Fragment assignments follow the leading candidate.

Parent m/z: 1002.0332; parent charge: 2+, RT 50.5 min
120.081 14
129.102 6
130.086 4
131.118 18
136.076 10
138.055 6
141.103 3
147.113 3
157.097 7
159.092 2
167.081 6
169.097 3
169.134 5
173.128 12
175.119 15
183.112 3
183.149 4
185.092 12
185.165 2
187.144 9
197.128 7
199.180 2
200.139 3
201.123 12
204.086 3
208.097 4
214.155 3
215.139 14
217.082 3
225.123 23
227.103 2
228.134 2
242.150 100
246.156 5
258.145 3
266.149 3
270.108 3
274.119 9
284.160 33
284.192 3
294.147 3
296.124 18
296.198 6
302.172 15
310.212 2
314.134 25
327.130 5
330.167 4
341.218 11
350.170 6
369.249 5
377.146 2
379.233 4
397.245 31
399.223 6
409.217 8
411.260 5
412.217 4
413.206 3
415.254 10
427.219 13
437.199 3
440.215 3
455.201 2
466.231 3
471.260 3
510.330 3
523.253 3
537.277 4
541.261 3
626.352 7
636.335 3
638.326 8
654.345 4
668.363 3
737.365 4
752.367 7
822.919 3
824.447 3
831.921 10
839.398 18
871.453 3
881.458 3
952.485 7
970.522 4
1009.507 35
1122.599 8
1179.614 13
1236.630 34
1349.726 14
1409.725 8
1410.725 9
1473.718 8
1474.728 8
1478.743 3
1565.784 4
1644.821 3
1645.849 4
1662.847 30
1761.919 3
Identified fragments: {"175.119": "y1 +R", "246.156": "y2 +A", "409.217": "y3 +Y", "537.277": "y4 +Q", "638.326": "y5 +T", "752.367": "y6 +N", "839.398": "y7 +S", "952.485": "y8 +L", "1009.507": "y9 +G", "1122.599": "y10 +L", "1179.614": "y11 +G", "1236.630": "y12 +G", "1349.726": "y13 +L", "1478.743": "y14 +E", "1565.784": "y15 +S", "1662.847": "y16 +P", "831.921": "y16(2+)", "1761.919": "y17 +V", "242.150": "b2 +LQ", "341.218": "b3 +V", "654.345": "b6 +PSE", "824.447": "b8 +LG", "1644.821": "y16-18", "822.919": "y16-18(2+)", "225.123": "b2-17", "636.335": "b6-18", "214.155": "a2", "626.352": "a6", "157.097": "PS-28 internal", "167.081": "PS-18 internal", "169.134": "VP-28 internal", "173.128": "LS-28 internal", "183.112": "LS-18 internal", "185.092": "PS internal", "197.128": "VP internal", "200.139": "QV-28 internal", "201.123": "LS internal", "217.082": "SE internal", "228.134": "QV internal", "258.145": "GLS internal", "266.149": "VPS-18 internal", "284.160": "VPS internal", "296.124": "PSE-18 internal", "314.134": "PSE internal", "330.167": "SEL internal", "412.217": "QVPS internal", "427.219": "PSEL internal", "541.261": "PSELGG internal", "136.076": "imm Y"}
Match: LQVPSELGGLGLSNTQYAR (0.99)
Modified residues: none | Chemical formula: C87H143N25O29 | Calculated mass: 2002.0484 Da | Precursor error: +1.7 ppm | Backbone bonds with an ion: 17 of 18 | Source protein: Very long-chain specific acyl-CoA dehydrogenase, mitochondrial (Acadvl, P50544) | Position in protein: 145-163 | Protein's organism: Mus musculus

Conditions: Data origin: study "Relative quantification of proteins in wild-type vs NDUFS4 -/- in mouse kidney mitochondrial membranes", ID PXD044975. Sample organism: Mus musculus. Enzymatic digestion was performed using trypsin. The fragmentation method was HCD, and the measurements were made on Q Exactive HF.